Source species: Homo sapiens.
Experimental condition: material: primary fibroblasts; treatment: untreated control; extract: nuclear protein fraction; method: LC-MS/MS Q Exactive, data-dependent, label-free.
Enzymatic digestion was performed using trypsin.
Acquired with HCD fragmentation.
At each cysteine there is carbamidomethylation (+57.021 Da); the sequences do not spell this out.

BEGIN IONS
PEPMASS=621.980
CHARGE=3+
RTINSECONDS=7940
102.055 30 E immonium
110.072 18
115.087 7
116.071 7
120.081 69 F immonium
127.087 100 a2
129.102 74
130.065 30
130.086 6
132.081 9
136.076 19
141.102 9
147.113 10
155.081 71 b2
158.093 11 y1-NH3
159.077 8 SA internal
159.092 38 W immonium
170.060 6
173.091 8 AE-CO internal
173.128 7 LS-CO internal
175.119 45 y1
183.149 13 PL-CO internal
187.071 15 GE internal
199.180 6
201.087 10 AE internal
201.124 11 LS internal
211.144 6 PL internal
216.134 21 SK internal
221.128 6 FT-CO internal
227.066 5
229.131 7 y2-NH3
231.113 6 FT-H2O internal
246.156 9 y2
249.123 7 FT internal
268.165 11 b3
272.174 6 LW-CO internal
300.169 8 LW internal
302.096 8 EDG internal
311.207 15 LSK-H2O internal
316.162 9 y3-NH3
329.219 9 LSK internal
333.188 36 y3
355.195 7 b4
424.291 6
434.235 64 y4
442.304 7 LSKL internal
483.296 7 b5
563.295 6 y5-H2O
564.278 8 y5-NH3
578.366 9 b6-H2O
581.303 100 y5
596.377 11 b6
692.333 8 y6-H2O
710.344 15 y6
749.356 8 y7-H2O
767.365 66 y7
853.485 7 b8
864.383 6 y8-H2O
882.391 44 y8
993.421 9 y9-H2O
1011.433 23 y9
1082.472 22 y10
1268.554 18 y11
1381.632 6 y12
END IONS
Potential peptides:
#1 GPLSKLWAEDGEFTSAR | very high, 99%
Formula: C83H126N22O27 | Cleavages seen: 15 of 16 | Protein match: PALM2-AKAP2 fusion protein (PALM2AKAP2, Q9Y2D5) | Position in protein: 656-672 | Taxon: Homo sapiens | Precursor neutral mass: 1862.918 Da | Stretches of unproven order: G1-P2